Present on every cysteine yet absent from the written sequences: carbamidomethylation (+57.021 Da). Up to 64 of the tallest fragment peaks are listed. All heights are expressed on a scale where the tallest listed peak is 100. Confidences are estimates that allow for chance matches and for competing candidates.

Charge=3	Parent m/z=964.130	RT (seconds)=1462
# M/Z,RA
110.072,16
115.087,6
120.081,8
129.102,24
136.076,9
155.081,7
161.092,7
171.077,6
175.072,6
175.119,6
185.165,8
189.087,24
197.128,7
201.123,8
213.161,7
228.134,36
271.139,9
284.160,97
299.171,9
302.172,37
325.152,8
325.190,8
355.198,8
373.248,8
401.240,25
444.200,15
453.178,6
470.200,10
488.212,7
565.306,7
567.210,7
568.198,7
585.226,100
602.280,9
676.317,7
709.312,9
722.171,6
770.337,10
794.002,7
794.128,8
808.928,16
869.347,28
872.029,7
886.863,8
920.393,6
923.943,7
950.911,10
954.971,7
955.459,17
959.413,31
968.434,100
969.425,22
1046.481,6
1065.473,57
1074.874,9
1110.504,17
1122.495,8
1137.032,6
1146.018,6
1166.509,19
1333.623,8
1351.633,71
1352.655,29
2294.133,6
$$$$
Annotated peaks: y3 +CHK at 444.200, y5 +HQ at 709.312, y6 +C at 869.347, y7 +V at 968.434, y8 +P at 1065.473, y9 +T at 1166.509, y11 +GK at 1351.633, y11++ at 676.317, y20++ at 1046.481, y22++ +AG at 1110.504, y23++ +A at 1146.018, b2 +TS at 189.087, b3 +I at 302.172, b4 +V at 401.240, y1-H2O at 129.102, y11-H2O at 1333.623, y18-H2O++ at 959.413, y23-H2O++ at 1137.032, b2-H2O at 171.077, b3-H2O at 284.160, a2 at 161.092, internal-PG at 155.081, internal-IV-CO at 185.165, internal-VP at 197.128, internal-SI at 201.123, internal-IV at 213.161, internal-VQ at 228.134, internal-QAA at 271.139, internal-VQA at 299.171, internal-PGGGSN at 470.200, imm(H) at 110.072
Leading candidate: TSIVQAAAGGVPGGGSNN[+0.9840]GKTPVCHQCHK
Assignment confidence: high
Competing matches: none found
Modified residues: deamidation on N18
Formula: C118H192N40O41S2
Explained intensity: 65%
Protein match: PDZ and LIM domain protein 7 (PDLIM7, Q9NR12)
Organism: Homo sapiens

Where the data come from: Organism: Homo sapiens. Experimental condition: material: primary fibroblasts; treatment: untreated control; extract: nuclear protein fraction; method: LC-MS/MS Q Exactive, data-dependent, label-free. The proteins had been digested by trypsin. Note that fragmentation was by HCD.